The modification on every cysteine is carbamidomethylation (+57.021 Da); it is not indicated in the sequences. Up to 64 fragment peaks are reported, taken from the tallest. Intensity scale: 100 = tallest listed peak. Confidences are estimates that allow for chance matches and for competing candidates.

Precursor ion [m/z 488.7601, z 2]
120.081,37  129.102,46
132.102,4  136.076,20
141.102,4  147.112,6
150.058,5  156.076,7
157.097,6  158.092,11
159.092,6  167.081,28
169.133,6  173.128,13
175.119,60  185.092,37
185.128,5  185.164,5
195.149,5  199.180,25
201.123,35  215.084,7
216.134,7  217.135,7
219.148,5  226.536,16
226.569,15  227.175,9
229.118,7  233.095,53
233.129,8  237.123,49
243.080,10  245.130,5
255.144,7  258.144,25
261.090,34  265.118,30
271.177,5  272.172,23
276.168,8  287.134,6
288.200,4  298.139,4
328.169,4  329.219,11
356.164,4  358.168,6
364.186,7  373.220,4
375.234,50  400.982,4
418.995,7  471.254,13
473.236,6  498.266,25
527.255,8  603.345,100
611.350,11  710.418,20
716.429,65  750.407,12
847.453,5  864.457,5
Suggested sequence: EMIIDSLR
Reliability: confident
Modified residues: none
Monoisotopic mass: 975.5059 Da
Error: -0.3 ppm
Explained intensity: 51%
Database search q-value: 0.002
From protein: Glycogen debranching enzyme GlgX (Ferpe_0213, H9UA21)
Residues: 350-357
Species: Fervidobacterium pennivorans
Peak labels:
| m/z | ion |
|---|---|
| 158.092 | y1-NH3 |
| 173.128 | int(SL-CO) |
| 175.119 | y1 |
| 199.180 | int(II-CO) |
| 201.123 | int(SL) |
| 217.135 | int(MI-CO) |
| 227.175 | int(II) |
| 229.118 | int(ID) |
| 233.095 | a2 |
| 237.123 | y4-NH3²⁺ |
| 243.080 | b2-H2O |
| 245.130 | int(MI) |
| 261.090 | b2 |
| 271.177 | y2-NH3 |
| 288.200 | y2 |
| 356.164 | b3-H2O |
| 375.234 | y3 |
| 473.236 | y4-NH3 |
| 603.345 | y5 |
| 716.429 | y6 |

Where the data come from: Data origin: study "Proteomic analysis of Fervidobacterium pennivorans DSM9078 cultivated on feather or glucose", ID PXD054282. The specimen is from Fervidobacterium pennivorans DSM 9078. Sample details: strain: DSM 9078; genome: CP003260. The protein sample was treated with trypsin for digestion. MS instrument: Orbitrap Exploris 480.